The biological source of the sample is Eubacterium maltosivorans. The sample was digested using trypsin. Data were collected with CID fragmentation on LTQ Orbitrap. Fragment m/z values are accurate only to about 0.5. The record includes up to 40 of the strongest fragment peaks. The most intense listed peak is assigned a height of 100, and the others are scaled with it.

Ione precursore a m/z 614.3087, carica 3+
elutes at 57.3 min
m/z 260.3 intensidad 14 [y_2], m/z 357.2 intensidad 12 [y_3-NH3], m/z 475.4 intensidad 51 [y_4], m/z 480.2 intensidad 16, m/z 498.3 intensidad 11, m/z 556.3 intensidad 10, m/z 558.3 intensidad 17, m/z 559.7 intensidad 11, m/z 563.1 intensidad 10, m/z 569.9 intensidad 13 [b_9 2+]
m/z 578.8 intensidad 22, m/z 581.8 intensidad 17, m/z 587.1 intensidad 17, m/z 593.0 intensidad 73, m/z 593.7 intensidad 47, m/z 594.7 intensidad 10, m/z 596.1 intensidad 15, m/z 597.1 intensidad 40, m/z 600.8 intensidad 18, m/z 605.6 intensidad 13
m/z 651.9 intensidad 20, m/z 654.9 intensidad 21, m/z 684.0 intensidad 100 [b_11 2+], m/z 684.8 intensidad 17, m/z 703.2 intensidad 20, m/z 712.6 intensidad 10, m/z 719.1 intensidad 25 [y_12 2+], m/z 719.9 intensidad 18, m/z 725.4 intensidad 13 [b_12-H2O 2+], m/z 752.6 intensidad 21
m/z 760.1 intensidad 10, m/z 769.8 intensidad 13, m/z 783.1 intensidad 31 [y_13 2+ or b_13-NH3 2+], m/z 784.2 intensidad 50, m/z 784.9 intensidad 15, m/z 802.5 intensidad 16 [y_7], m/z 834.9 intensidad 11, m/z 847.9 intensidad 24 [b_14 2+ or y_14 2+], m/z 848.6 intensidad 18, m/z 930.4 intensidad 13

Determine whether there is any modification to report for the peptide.
Yes: oxidation on M1.

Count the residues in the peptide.
A total of 15 residues.

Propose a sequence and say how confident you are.
M(ox)KEESFDRVIDTNLK (very high, 99%)

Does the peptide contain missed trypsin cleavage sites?
2 found, after K2 and R8.

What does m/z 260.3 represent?
The peak at m/z 260.3 comes from y_2, that is, the last 2 residues (LK), charge 1+.